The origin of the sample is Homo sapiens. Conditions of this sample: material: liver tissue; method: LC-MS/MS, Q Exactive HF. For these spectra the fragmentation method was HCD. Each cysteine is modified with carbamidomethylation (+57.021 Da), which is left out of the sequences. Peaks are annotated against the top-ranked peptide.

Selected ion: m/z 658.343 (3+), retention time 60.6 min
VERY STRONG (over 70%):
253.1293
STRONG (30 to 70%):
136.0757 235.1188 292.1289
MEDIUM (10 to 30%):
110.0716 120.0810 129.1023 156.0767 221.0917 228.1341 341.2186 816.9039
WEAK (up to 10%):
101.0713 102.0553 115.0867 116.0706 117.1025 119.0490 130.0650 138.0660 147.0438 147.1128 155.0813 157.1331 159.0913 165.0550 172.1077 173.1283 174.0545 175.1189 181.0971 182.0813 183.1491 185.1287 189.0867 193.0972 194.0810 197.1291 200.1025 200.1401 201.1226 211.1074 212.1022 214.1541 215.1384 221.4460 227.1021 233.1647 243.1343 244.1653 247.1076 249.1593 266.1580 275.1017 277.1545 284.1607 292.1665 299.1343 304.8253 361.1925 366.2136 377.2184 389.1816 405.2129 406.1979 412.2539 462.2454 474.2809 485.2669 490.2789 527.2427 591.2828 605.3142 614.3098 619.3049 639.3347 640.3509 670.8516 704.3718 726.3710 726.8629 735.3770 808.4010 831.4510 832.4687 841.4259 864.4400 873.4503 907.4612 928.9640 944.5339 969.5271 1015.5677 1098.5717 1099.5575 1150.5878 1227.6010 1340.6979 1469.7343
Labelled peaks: y1 175.1189; y3 462.2454; y4 591.2828; y5 704.3718; y6 832.4687; y7 969.5271; y7++ 485.2669; y8 1098.5717; y9 1227.6010; y9++ 614.3098; y10 1340.6979; y10++ 670.8516; y11 1469.7343; y11++ 735.3770; y12++ 816.9039; y13++ 873.4503; b2 228.1341; b3 341.2186; y11-H2O++ 726.3710; y11-NH3++ 726.8629; y13-H2O++ 864.4400; y14-NH3++ 928.9640; b2-NH3 211.1074; a2 200.1401; internal QIY 405.2129; internal IYE 406.1979; Imm-Q 101.0713; Imm-E 102.0553; Imm-H 110.0716; Imm-Y 136.0757; Imm-W 159.0913
Proposed peptide: VQIYEIEQ[Deamidated]HKIETWR
How sure: near certain, 99%
Runners-up: none in contention
Modifications: deamidation on Q8 | Molecular formula: C90H137N23O27 | Calculated monoisotopic mass: 1972.0054 Da | Explained intensity: 33% | Protein's organism: Homo sapiens | Residues the ladder does not order: V1-Q2, T13-W14